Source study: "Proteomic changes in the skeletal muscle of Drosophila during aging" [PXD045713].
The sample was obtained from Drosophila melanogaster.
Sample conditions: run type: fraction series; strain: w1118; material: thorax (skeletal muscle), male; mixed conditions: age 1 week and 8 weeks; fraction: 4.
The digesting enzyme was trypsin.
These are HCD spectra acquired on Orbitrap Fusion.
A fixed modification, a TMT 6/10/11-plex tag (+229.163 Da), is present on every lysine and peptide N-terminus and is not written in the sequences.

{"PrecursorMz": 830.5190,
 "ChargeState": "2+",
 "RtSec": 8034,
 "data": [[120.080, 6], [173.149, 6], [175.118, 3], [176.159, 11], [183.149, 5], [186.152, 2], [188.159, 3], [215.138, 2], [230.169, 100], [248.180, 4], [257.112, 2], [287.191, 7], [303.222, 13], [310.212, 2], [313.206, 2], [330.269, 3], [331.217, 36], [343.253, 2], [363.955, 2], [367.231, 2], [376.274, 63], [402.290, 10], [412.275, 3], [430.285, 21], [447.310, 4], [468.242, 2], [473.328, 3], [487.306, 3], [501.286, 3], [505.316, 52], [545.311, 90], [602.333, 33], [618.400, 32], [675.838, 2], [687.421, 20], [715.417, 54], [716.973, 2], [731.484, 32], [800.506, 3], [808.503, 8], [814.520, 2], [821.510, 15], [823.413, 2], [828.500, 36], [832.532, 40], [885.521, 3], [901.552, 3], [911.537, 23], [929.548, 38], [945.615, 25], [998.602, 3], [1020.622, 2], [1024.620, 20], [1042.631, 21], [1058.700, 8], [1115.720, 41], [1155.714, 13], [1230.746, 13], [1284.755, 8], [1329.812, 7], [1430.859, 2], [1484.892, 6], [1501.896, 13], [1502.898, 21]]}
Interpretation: TVDGLLTLIEK, probability 99%
Modified residues: only the fixed ones; Molecular formula: C70[13C]8H136N14[15N]2O22; Precursor error: +0.6 ppm; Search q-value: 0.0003; Source protein: Cullin-4A (Cul4, Q5BI50); Position in protein: 253-263
Fragment annotation: internal LT at 215.138; cleaved tag at 230.169; a1 at 303.222; b1 at 331.217; y1 at 376.274; a2 at 402.290; b2-H2O at 412.275; b2 at 430.285; y2-H2O at 487.306; y2 at 505.316; b3 at 545.311; b4 at 602.333; y3 at 618.400; a5 at 687.421; b5 at 715.417; y4 at 731.484; a6 at 800.506; y5-H2O at 814.520; parent-H2O^2 at 821.510; b6 at 828.500; y5 at 832.532; a7 at 901.552; b7-H2O at 911.537; b7 at 929.548; y6 at 945.615; b8-H2O at 1024.620; b8 at 1042.631; y7 at 1058.700; y8 at 1115.720; b9 at 1155.714; y9 at 1230.746; b10 at 1284.755; y10 at 1329.812